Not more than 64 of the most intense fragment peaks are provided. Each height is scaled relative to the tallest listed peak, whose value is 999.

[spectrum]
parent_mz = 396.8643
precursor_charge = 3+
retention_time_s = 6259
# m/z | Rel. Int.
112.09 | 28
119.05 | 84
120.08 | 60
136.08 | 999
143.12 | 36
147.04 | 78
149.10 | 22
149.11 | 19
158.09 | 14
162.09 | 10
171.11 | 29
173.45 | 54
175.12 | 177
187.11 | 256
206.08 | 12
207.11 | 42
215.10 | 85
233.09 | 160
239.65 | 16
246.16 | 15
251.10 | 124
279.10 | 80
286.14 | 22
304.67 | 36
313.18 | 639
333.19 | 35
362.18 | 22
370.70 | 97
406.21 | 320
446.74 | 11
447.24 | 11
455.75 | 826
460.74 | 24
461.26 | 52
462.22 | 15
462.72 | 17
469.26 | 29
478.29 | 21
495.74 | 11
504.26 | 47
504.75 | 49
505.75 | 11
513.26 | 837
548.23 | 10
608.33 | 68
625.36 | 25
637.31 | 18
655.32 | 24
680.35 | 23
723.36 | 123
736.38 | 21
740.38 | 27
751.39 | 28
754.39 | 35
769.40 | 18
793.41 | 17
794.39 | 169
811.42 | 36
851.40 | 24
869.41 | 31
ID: YDVADFFRR
Probability correct: 0.99
Precursor mass error: -1.1 ppm
Explained intensity: 86%
Stretches of unproven order: F7-R8
Peak identities: 175.12 [y1], 478.29 [y3], 239.65 [y3²⁺], 625.36 [y4], 313.18 [y4²⁺], 740.38 [y5], 370.70 [y5²⁺], 811.42 [y6], 406.21 [y6²⁺], 455.75 [y7²⁺], 513.26 [y8²⁺], 279.10 [b2], 158.09 [y1-NH3], 461.26 [y3-NH3], 608.33 [y4-NH3], 304.67 [y4-NH3²⁺], 723.36 [y5-NH3], 362.18 [y5-NH3²⁺], 793.41 [y6-H2O], 794.39 [y6-NH3], 446.74 [y7-H2O²⁺], 447.24 [y7-NH3²⁺], 504.26 [y8-H2O²⁺], 504.75 [y8-NH3²⁺], 251.10 [a2], 143.12 [VA-CO internal], 171.11 [VA internal], 187.11 [DV-CO internal], 215.10 [DV internal], 286.14 [DVA internal], 112.09 [imm. R-NH3], 120.08 [imm. F], 136.08 [imm. Y]

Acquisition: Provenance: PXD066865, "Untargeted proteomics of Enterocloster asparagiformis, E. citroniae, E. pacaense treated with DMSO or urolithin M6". The sample: material: cell lysate; treatment: vehicle (DMSO); time: 4 h. Enzyme: trypsin. Instrument used: Orbitrap Fusion.